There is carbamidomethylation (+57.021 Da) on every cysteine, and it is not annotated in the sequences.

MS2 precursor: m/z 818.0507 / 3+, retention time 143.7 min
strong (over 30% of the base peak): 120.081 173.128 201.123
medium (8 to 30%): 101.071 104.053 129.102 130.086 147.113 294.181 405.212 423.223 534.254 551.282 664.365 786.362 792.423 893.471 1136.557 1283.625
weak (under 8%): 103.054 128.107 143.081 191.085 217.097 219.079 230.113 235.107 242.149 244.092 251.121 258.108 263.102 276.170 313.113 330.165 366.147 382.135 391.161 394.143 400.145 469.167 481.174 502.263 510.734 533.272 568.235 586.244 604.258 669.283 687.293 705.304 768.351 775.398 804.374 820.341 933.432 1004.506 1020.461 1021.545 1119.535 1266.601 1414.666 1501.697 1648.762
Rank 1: TVEGGSSSVFSMFDQTQIQEFK (very high)
Modifications: none; Elemental formula: C107H162N26O38S; Error: +1.6 ppm; From protein: Myosin regulatory light chain 11 (MYL11, Q96A32); Organism: Homo sapiens; Residues the ladder does not order: T1-V2, G4-S8, D14-Q15
Labelled peaks: immonium Q = 101.071, immonium M = 104.053, immonium F = 120.081, y1-18 = 129.102, y1-17 = 130.086, y1 = 147.113, a2 = 173.128, SM-28 internal = 191.085, b2 = 201.123, FS-18 internal = 217.097, SM internal = 219.079, QT internal = 230.113, FS internal = 235.107, QI internal = 242.149, DQ internal = 244.092, QE internal = 258.108, FD internal = 263.102, y2-18 = 276.170, y2 = 294.181, b3 = 330.165, FSM internal = 366.147, FDQ internal = 391.161, MFD internal = 394.143, y3-18 = 405.212, y3 = 423.223, SMFD internal = 481.174, y8-18^2 = 502.263, y4-18 = 533.272, y4-17 = 534.254, y4 = 551.282, y5 = 664.365, b8-18 = 687.293, b8 = 705.304, y6-17 = 775.398, b9-18 = 786.362, y6 = 792.423, b9 = 804.374, y7 = 893.471, b10-18 = 933.432, y8-17 = 1004.506, b11-18 = 1020.461, y9-17 = 1119.535, y9 = 1136.557, y10-17 = 1266.601, y10 = 1283.625, y11 = 1414.666, y12 = 1501.697, y13 = 1648.762

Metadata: Sample: Homo sapiens. The study tests whether neural progenitor cells derived from patient induced pluripotent stem cells model a homoplasmic MT-ATP6 mitochondrial DNA mutation, and uses them for phenotype-based drug screening. The proteomics runs profile seven cell samples, each measured as a single unfractionated run and as strong cation exchange fractions. Conditions of this sample: method: strong cation exchange fractionation; extract: strong cation exchange peptide fraction; fraction: SCX fraction 4. Digestion: trypsin. Precursors were fragmented using HCD.